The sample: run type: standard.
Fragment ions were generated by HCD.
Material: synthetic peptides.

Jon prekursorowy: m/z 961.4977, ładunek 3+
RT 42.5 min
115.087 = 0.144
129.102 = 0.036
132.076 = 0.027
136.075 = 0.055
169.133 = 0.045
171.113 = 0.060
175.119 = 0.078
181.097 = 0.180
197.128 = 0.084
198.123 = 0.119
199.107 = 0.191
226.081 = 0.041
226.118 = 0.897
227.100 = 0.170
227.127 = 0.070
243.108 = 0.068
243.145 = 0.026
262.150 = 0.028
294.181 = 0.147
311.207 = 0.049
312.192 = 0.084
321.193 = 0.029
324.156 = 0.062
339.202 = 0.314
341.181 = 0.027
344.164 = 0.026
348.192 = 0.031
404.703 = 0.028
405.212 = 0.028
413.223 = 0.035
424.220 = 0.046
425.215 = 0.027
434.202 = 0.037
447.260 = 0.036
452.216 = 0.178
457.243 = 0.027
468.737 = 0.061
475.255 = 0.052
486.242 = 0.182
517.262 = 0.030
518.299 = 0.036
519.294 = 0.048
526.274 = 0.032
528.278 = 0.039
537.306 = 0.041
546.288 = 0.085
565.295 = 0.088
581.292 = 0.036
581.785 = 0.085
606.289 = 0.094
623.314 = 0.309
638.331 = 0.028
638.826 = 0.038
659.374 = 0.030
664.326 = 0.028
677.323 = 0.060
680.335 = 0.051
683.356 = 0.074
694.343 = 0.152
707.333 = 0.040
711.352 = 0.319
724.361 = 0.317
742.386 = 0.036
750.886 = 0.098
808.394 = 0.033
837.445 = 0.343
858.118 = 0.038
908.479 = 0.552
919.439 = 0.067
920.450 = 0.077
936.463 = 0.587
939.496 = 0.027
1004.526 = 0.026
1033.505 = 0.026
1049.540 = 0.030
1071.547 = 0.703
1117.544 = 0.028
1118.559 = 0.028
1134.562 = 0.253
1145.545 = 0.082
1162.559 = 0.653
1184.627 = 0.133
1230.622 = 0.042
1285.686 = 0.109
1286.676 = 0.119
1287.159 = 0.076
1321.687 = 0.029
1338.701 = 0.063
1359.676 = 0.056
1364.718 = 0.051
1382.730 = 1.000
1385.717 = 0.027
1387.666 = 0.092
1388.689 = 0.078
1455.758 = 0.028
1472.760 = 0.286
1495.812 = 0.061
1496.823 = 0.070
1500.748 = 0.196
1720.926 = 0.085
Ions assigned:
ion	m/z
y1 +R	175.12
y2 +S	262.15
y3 +Y	425.22
y5 +PT	623.31
y6 +T	724.36
y7 +I	837.45
y8 +A	908.48
y9 +Y	1071.55
y10 +I	1184.63
y11 +T	1285.69
y12 +P	1382.73
y13 +L	1495.81
y15 +PQ	1720.93
b2 +NQ	243.11
b4 +SR	486.24
b6 +PQ	711.35
b7 +P	808.39
b7(2+)	404.70
b8 +Q	936.46
b8(2+)	468.74
b9 +P	1033.51
b9(2+)	517.26
b10 +E	1162.56
b10(2+)	581.79
b12 +PQ	1387.67
b12(2+)	694.34
b13 +L	1500.75
b13(2+)	750.89
y5-17	606.29
y6-17	707.33
y12-18	1364.72
y12-17(2+)	683.36
b2-17	226.08
b8-17	919.44
b10-17	1145.55
a10	1134.56
a12	1359.68
a13	1472.76
int(PT-28)	171.11
int(PT-18)	181.10
int(PQ-28)	198.12
int(PT)	199.11
int(PQ)	226.12
int(PE)	227.10
int(LPT-18)	294.18
int(LPT)	312.19
int(PEP)	324.16
int(PQL)	339.20
int(IYA)	348.19
int(PQPE)	452.22
int(PTIY)	475.26
int(PQLPT)	537.31
int(PTIYA)	546.29
int(PEPQL)	565.30
int(PTIYAI)	659.37
int(PQPQPE)	677.32
Y immonium	136.08
b8-17 iso1	920.45
y13 iso1	1496.82
Match: NQSRPQPQPEPQLPTIYAITPTYSR (confidence 0.99)
Mods: none; Chemical formula: C128H200N36O40; Mass error: -0.3 ppm; Bonds covered: 19 of 24; Measured neutral mass: 2881.471 Da; Residues whose order the peaks leave open: N1-Q2, S3-R4, P5-Q6, P11-Q12, P21-T22